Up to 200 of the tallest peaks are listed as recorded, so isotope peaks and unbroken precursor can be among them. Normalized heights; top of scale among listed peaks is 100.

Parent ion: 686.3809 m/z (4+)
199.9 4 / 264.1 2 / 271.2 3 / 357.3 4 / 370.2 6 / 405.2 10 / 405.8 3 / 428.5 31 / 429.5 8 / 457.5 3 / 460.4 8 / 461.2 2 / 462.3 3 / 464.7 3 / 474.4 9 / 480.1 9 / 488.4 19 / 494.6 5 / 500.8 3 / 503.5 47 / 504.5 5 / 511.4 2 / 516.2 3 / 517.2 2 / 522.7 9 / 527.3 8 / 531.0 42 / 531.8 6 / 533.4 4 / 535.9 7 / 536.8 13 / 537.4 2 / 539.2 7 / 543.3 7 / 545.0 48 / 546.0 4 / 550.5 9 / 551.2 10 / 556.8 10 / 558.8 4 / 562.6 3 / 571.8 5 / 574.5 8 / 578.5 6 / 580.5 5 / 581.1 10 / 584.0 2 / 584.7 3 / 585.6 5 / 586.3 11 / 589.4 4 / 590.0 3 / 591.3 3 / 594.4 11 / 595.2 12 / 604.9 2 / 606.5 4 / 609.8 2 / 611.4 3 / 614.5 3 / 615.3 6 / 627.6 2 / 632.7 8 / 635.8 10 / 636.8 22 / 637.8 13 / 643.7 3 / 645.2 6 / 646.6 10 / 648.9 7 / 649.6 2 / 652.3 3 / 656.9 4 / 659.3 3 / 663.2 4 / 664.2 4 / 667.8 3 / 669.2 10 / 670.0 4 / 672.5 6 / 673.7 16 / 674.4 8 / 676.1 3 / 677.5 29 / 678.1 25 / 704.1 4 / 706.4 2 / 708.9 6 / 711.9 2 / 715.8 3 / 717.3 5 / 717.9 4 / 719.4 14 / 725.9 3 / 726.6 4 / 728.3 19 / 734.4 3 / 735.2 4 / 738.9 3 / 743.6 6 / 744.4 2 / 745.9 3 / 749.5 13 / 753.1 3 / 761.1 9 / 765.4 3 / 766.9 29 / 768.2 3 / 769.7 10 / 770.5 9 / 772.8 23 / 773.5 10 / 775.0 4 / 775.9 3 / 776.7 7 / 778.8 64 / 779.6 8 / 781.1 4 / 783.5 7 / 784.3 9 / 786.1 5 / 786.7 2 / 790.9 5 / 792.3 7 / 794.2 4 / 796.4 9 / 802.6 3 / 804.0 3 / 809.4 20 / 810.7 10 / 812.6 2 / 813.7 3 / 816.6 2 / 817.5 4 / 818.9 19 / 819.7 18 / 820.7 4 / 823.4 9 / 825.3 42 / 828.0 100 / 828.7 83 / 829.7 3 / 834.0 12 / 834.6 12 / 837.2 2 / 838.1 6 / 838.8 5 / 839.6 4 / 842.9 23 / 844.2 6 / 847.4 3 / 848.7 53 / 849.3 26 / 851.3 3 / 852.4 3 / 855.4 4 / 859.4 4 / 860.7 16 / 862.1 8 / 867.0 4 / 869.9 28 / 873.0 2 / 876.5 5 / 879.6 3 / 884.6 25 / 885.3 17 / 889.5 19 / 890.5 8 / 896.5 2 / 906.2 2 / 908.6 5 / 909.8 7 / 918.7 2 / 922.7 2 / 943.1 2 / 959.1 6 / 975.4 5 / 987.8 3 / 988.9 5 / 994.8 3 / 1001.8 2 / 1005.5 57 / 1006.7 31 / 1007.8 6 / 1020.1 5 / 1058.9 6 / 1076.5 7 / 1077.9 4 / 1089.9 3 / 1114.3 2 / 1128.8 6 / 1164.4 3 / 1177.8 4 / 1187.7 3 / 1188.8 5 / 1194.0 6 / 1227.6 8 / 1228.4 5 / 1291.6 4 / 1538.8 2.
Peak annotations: y15++ 828.0, b23+++ 828.7, y14++ 778.8, y9 1005.5, y23+++ 848.7, b10++ 545.0, y9++ 503.5, y9 isotope 1006.7, y4 428.5, b16++ 869.9, y16++ 884.6, b21+++ 772.8, y7 809.4, y15-H2O++ or y22-H2O+++ 818.9, y13++ or b20-H2O+++ 728.3, b9++ 488.4, b15++ 834.0, b11++ or b6-NH3 594.4, y7++ 405.2, y17+++ or b12-H2O++ 635.8, y12++ 646.6, b22+++ 796.4, y4 isotope 429.5, y5 543.3, y10 1076.5, b4 370.2, b6 611.4, b3 271.2
Hits:
1. AQAVKILNHLVTYNTAPVHEDAPLK	confident, 99%
PTMs: none | Elemental formula: C124H200N34O36 | Bond coverage: 15 of 24 | Observed mass: 2741.494 Da | Order not shown by the fragments: A1-Q2, K5-I6, L7-H9, T12-Y13, N14-T15, P17-V18, H19-E20, L24-K25

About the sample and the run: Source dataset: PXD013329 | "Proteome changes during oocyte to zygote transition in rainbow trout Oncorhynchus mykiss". This sample is of Oncorhynchus mykiss origin. Recorded for this sample: material: egg; extract: 1% SDS lysate, in-gel trypsin digest. Digestion was done with trypsin. Data were collected with CID fragmentation on LTQ Orbitrap Elite. Fragment m/z values are accurate only to about 0.5.